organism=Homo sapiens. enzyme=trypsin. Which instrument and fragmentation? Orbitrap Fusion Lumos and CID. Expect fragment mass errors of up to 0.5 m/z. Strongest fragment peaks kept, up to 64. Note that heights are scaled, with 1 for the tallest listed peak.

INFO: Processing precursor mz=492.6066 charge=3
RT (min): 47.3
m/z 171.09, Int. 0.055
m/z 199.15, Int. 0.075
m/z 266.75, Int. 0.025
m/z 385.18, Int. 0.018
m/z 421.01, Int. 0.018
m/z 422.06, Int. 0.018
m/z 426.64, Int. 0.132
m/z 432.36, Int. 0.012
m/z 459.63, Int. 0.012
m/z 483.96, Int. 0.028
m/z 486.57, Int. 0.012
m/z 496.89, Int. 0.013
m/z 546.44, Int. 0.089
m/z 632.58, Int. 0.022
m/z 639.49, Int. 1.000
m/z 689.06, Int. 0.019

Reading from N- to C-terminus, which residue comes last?
Arginine, i.e. R.

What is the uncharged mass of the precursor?
The expression (m/z − 1.00728) × 3 evaluates to 1474.798 Da.

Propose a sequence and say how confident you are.
VVWVEESDK[TMT6plex]R (99%)

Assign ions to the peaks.
mz,ion
171.09,a2
199.15,b2
266.75,y2(2+)
426.64,y8(3+)
546.44,y7(2+)
639.49,y8(2+)

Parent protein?
ATP-dependent RNA helicase DDX3X (DDX3X, O00571), residues 419 to 428.

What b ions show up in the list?
b2.